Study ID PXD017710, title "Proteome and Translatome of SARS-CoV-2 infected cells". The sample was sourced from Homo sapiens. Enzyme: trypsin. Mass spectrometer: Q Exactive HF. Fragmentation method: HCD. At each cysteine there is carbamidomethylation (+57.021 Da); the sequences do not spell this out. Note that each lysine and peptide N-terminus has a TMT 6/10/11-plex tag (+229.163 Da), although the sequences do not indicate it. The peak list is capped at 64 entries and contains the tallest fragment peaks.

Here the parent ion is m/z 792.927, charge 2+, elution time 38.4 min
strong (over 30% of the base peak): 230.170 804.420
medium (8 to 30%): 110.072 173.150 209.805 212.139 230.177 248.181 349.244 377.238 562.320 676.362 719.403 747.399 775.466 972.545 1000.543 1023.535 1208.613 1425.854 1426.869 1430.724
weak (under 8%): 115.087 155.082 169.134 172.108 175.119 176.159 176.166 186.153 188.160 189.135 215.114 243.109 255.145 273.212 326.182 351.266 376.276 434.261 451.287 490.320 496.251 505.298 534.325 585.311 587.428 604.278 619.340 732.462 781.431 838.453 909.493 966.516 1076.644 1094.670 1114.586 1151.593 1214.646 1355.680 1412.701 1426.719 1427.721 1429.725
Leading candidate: FGQGGAGPVGGQGPR(me) 0.70
Measured neutral mass: 1583.839 Da
Assigned peaks: tag ion 230.170 | b7+ 804.420 | b1+ 377.238 | y14+ 1208.613 | a9+ 972.545 | a1+ 349.244 | b5+ 676.362 | b6+ 747.399 | a6+ 719.403 | b3+ 562.320 | b9+ 1000.543 | y12+ 1023.535 | b2+ 434.261 | b4+ 619.340 | y9+ 838.453 | y3-NH3+ 326.182 | y8+ 781.431 | y6+ 585.311 | int PVGGQG 496.251 | y1-NH3+ 172.108 | y1+ 189.135 | a3+ 534.325 | b11+ 1114.586 | int GQG 243.109 | y11+ 966.516 | y13+ 1151.593 | y10+ 909.493